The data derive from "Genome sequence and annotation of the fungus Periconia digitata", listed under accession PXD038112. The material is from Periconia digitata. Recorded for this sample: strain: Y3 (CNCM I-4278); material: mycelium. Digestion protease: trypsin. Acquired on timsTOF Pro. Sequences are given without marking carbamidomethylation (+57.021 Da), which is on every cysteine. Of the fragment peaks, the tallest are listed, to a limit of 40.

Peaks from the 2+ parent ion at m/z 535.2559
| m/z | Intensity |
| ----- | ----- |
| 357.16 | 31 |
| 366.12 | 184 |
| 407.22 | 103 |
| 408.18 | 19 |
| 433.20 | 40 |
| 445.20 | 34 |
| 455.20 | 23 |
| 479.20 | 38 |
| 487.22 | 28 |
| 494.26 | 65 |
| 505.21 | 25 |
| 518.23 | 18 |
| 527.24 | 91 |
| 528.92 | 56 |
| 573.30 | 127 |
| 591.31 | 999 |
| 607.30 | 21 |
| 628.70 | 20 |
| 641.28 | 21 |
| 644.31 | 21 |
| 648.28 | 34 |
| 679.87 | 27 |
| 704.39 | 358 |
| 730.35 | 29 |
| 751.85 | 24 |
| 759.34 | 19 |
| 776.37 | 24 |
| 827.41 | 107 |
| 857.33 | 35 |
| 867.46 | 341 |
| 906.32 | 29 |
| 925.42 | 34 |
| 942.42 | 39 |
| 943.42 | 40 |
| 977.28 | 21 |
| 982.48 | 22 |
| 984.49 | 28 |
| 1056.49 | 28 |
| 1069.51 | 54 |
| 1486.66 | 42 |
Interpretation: SDYLPSPYK
Match probability: 99%
Molecular formula: C50H72N10O16
Mass error: -14.5 ppm
Explained intensity: 71%
Bonds covered: 6 of 8
Source protein: quinol--cytochrome-c reductase (PDIGIT_LOCUS14914, A0A9W4UUI3)
Protein positions: 164-172
Species: Periconia digitata
Stretches of unproven order: P7-K9
Identified fragments: y5+ (591.31) | y6+ (704.39) | y7+ (867.46) | b3+ (366.12) | y5-H2O+ (573.30) | y3+ (407.22) | y4+ (494.26) | p+ (1069.51) | b4+ (479.20) | int. PSPY (445.20) | y8+ (982.48)